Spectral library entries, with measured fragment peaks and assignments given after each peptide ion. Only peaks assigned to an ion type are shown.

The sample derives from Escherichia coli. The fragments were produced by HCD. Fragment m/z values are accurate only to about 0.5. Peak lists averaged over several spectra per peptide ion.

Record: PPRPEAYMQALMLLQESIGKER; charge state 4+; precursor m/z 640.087
136.03=67% imm Y|175.10=39% y1|245.21=30% y4++
489.38=54% y4|577.35=59% b5|627.98=62% b11++
648.40=31% b6|689.44=51% y6|693.70=58% b12++
708.93=82% y12++|744.34=66% y13++|811.45=100% b7
812.51=43% b7 isotope|818.51=60% y7|874.32=46% y15++
942.53=50% b8|943.45=34% b8 isotope|946.56=89% y8
947.38=49% y8 isotope|1059.61=44% y9
Confidence: 99%